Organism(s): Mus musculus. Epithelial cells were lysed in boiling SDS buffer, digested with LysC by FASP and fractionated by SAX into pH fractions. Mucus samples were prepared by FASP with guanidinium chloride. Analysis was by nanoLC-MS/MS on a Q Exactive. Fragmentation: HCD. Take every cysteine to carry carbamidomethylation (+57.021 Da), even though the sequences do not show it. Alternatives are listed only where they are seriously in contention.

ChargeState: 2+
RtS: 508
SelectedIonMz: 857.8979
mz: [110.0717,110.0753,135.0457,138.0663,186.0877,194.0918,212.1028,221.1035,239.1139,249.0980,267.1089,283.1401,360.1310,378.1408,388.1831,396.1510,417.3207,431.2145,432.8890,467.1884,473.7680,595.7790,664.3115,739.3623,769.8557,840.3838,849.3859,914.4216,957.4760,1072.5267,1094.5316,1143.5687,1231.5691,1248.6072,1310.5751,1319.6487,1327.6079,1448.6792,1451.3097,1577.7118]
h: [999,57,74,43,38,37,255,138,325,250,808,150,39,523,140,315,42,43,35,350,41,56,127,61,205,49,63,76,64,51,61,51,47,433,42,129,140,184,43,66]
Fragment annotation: {"388.1831": "y4", "957.4760": "y9", "1094.5316": "y10", "1248.6072": "y12", "1319.6487": "y13", "1448.6792": "y14", "1577.7118": "y15", "267.1089": "b2", "396.1510": "b3", "467.1884": "b4", "914.4216": "b8", "1327.6079": "b12", "664.3115": "b12²⁺", "769.8557": "b14²⁺", "1231.5691": "y12-NH3", "249.0980": "b2-H2O", "378.1408": "b3-H2O", "1310.5751": "b12-NH3", "239.1139": "a2", "849.3859": "precursor-NH3²⁺", "186.0877": "int NA", "212.1028": "int NP", "283.1401": "int PNA", "110.0717": "imm. H"}
Proposed peptide: HEEAPGHRPTTNPNAS (confidence 99%)
Modifications: none
Molecular formula: C70H107N25O26
Monoisotopic mass: 1713.7819 Da
Mass error: -0.4 ppm
Share of listed intensity explained: 87%
Bond coverage: 9 of 15
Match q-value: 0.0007
Protein match: Cysteine and glycine-rich protein 1 (Csrp1, P97315)
Measured neutral mass: 1713.781 Da
Specificity: one end was not made by the enzyme
Order taken from the database: P5-G6, P9-N12, P13-N14, A15-S16